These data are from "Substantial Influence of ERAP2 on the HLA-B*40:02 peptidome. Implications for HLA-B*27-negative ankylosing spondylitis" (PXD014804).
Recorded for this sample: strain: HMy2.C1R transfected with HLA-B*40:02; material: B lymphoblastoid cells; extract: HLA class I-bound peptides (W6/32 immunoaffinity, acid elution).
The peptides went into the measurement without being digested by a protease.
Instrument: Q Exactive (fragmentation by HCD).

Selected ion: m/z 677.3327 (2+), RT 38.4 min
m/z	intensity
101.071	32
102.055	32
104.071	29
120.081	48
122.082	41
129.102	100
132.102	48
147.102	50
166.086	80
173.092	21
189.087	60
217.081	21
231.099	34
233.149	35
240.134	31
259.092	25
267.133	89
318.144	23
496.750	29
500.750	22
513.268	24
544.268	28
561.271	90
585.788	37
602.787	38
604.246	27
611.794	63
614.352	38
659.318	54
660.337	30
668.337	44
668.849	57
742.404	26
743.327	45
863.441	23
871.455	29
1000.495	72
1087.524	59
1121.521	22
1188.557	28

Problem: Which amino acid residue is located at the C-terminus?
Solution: Phenylalanine (F)

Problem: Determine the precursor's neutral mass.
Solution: The neutral mass is 1352.651 Da, from (m/z − 1.00728) × 2.

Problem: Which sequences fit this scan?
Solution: KEKDIQEESTF (very strong, 99%)

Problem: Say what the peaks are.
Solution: 101.071 Imm-Q, 102.055 Imm-E, 120.081 Imm-F, 166.086 y1, 240.134 b2-H2O, 267.133 y2, 500.750 b8(2+), 544.268 b9(2+), 585.788 b10-H2O(2+), 614.352 b5, 742.404 b6, 871.455 b7, 1000.495 b8, 1087.524 b9